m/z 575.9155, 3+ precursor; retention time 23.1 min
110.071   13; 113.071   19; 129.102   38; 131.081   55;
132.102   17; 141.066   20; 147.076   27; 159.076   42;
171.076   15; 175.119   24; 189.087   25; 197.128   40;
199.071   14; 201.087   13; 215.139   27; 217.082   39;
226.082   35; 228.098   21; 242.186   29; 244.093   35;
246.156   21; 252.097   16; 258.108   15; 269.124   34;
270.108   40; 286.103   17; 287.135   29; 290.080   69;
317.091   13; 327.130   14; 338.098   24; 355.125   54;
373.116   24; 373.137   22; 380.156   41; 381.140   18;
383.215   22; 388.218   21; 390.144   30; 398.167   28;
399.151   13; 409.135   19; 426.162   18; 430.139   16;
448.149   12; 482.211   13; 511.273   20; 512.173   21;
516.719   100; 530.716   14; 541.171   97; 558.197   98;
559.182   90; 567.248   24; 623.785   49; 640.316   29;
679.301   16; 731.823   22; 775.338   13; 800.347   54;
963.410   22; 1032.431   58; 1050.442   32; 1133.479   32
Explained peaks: 175.119 is y1 +R; 246.156 is y2 +A; 383.215 is y3 +H; 511.273 is y4 +Q; 640.316 is y5 +E; 800.347 is y6 +C[+57.0215]; 963.410 is y7 +Y; 482.211 is y7²⁺; 1050.442 is y8 +S; 159.076 is b2 +AS; 1032.431 is y8-H2O; 516.719 is y8-H2O²⁺; 141.066 is b2-H2O; 228.098 is b3-H2O; 131.081 is a2; 110.071 is immonium H
Best hit: ASSELM[+57.0215]SYC[+57.0215]EQHAR - very weak; alternatively ASSE[+57.0215]LMSYC[+57.0215]EQHAR - very weak
Too few site-determining ions to place the modification firmly.

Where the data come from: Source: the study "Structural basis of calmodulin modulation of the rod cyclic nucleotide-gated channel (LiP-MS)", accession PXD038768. Organism: Bos taurus. Recorded for this sample: material: rod outer segment membranes. For digestion, trypsin was used. Instrument used: Orbitrap Exploris 480. Fragmentation used: HCD.